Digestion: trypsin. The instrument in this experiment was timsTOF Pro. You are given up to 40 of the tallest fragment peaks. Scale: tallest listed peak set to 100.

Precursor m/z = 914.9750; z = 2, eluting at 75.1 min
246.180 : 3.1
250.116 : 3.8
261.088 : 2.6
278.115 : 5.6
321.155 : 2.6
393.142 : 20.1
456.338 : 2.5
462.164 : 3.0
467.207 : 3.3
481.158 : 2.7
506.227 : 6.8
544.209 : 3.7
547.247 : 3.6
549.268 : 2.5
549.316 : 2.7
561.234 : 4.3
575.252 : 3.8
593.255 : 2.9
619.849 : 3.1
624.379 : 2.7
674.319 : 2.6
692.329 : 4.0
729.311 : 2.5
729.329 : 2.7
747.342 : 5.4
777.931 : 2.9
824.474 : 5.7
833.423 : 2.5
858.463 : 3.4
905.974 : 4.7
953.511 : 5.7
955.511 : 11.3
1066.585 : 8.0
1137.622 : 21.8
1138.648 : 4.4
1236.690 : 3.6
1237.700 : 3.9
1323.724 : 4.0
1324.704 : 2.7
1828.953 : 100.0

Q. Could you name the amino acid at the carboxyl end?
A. K (lysine).

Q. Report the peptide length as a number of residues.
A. Peptide length = 16 residues.

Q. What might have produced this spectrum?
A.
1. NYDLSVALEEAHQLVK (firm)

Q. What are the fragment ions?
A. 246.180 y2 | 624.379 y5 | 824.474 y7 | 953.511 y8 | 1066.585 y9 | 1137.622 y10 | 1236.690 y11 | 1323.724 y12 | 278.115 b2 | 393.142 b3 | 506.227 b4 | 593.255 b5 | 692.329 b6 | 261.088 b2-NH3 | 575.252 b5-H2O | 674.319 b6-H2O | 833.423 b15-NH3(2+) | 250.116 a2 | 905.974 parent-H2O(2+) | 1237.700 y11 isotope